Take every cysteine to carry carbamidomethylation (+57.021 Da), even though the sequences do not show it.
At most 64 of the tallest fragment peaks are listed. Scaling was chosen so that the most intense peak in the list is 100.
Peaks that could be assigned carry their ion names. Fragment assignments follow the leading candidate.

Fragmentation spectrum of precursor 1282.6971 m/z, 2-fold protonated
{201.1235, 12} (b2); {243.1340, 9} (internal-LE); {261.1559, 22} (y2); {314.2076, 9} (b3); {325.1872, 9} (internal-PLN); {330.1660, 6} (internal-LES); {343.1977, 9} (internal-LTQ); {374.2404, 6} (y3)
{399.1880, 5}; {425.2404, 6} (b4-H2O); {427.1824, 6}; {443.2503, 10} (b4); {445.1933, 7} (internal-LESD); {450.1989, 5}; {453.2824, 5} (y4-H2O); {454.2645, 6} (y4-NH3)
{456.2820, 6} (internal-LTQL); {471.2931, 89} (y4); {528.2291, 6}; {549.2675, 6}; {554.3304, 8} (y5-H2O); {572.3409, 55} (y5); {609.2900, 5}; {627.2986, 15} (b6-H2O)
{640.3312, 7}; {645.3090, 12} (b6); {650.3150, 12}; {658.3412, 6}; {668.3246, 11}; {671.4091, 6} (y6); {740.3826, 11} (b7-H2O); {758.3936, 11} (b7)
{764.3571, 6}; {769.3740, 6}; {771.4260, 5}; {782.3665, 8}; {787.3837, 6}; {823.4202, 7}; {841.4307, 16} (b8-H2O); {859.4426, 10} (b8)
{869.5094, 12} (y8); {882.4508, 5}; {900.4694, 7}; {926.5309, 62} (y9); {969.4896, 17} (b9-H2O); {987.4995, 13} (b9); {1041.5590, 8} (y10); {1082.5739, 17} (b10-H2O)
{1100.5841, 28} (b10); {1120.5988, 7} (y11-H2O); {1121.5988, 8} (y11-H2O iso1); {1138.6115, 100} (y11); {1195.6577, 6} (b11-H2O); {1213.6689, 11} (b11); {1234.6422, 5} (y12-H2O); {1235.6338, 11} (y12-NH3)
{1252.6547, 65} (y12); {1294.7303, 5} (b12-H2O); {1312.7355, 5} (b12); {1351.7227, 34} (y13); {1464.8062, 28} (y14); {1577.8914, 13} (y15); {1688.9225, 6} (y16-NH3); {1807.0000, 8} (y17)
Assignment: SLLESDLTQLLVNPDGPTVTPLNK [near certain, 99%]
Modifications: none | Monoisotopic mass: 2563.3745 Da | Mass error: +2.0 ppm | Explained intensity: 88% | Bonds covered: 19 of 23 | Observed mass: 2563.380 Da | Order not fixed by the main ion series: S1-L2, S5-D6, P17-T18, N23-K24

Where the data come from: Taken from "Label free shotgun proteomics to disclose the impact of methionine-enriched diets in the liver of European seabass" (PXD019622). Sample: Dicentrarchus labrax. Protein digestion was performed with trypsin. Acquisition was done on Q Exactive.